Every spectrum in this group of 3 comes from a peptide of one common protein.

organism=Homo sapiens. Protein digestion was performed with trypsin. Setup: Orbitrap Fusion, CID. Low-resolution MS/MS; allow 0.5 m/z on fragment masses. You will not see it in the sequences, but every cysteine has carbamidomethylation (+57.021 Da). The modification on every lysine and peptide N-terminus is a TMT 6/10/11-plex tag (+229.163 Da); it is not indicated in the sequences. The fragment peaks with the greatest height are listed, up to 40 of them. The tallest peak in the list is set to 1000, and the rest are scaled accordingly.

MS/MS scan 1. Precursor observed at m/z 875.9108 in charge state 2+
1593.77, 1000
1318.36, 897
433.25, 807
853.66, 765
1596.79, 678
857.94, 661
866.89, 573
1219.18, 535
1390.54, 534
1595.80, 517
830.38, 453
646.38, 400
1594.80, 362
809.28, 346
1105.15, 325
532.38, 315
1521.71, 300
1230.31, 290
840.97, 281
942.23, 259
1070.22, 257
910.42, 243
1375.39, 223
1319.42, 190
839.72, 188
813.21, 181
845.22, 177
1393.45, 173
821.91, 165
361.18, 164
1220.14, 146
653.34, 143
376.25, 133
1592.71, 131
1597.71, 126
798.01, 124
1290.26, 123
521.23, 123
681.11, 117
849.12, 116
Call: MCCCTYNVGK
Estimated probability: 0.99
Could also be: n/a
Ion assignments:
1318.36	b8
433.25	y2
866.89	p-H2O^2
1219.18	b7
1390.54	y9
646.38	y4
809.28	y5
1105.15	b6
532.38	y3
1230.31	y8
840.97	b4
942.23	b5
1070.22	y7
910.42	y6
1375.39	b9
1319.42	b8 iso1
813.21	a4
361.18	b1
1220.14	b7 iso1
653.34	a3
376.25	y1
521.23	b2
681.11	b3

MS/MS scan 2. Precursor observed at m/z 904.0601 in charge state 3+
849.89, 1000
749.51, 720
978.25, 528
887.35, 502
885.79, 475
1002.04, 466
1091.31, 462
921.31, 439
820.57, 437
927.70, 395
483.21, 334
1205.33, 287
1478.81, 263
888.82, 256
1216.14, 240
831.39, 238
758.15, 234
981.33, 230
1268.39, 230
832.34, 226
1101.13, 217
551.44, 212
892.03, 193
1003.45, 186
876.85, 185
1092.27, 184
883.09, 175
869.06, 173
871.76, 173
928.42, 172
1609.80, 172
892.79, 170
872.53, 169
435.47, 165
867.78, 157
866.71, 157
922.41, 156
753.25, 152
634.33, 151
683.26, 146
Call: GFSLDATGLNCEDVDECDGNHR
Estimated probability: 0.99
Could also be: n/a
Ion assignments:
978.25	b8
887.35	y7
1002.04	y8
1091.31	b9
921.31	b7
483.21	y4
1205.33	b10
1216.14	y10
758.15	y6
981.33	y17^2
1268.39	b21^2
1101.13	y9
1092.27	b9 iso1
869.06	y7-H2O
866.71	y14^2
922.41	b7 iso1
753.25	y12^2
634.33	b4
683.26	b11^2

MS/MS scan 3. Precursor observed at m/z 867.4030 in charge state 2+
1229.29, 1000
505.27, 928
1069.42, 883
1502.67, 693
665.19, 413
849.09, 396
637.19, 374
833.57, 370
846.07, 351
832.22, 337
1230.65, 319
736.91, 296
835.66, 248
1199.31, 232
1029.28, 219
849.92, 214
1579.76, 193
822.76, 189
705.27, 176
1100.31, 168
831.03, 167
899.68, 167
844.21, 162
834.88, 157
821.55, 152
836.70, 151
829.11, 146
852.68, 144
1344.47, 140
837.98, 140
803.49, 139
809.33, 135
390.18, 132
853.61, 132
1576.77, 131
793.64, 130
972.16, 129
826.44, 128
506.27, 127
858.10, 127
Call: CDCPPGLAVGMDGR
Estimated probability: 0.99
Could also be: n/a
Ion assignments:
1229.29	y12
505.27	b2
1069.42	y11
1502.67	b12
665.19	b3
637.19	a3
1199.31	b9
1029.28	b7
705.27	y7
1100.31	b8
1344.47	y13
390.18	b1
972.16	y10
506.27	b2 iso1

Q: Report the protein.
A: Fibrillin-2 (FBN2, P35556).